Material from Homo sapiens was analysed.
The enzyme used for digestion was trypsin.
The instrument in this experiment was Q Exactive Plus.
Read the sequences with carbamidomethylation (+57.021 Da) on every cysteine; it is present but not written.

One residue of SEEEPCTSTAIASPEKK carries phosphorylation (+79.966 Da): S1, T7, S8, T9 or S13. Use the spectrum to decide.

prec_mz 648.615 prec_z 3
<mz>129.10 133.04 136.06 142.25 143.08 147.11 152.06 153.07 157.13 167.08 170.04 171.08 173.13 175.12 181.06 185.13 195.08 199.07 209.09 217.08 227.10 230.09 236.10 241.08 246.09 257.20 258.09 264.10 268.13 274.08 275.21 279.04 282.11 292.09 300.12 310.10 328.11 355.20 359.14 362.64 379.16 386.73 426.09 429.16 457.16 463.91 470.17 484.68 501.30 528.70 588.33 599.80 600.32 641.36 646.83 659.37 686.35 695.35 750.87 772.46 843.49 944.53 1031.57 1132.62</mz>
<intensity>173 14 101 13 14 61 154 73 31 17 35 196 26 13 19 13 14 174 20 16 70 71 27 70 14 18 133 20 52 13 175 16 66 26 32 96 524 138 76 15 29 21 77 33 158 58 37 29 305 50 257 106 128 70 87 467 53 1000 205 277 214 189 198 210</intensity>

With the modification at S1, the peptide reads S[Phospho]EEEPCTSTAIASPEKK. Compatible with y12++ at 646.83, y13++ at 695.35 and y11+ at 1132.62: S1. Not compatible: T7. Putting the modification on S1 matches y13++ at 695.35, y10+ at 1031.57 and y11+ at 1132.62; putting it on S8 does not. Localization to S1 is in line with y13++ at 695.35, y10+ at 1031.57 and y11+ at 1132.62; localization to T9 is not.

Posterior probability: 0.99
Ion assignments:
y1+: 147.11
y2+: 275.21
y4+: 501.30
y5+: 588.33
y6+: 659.37
y7+: 772.46
y7++: 386.73
y8+: 843.49
y9+: 944.53
y10+: 1031.57
y11+: 1132.62
y12++: 646.83
y13++: 695.35
b3+: 426.09
y1-H2O+: 129.10
y2-H2O+: 257.20
y6-H2O+: 641.36
y13-H2O++: 686.35
y14-H2O++: 750.87
b2-H3PO4+: 199.07
b2-H2O+: 279.04
b3-H3PO4+: 328.11
b4-H3PO4+: 457.16
int. AI-CO: 157.13
int. AI: 185.13
int. EP-H2O: 209.09
int. EP: 227.10
int. PC-CO: 230.09
int. PC: 258.09
int. PEK: 355.20
int. PCT: 359.14
imm. C(cam): 133.04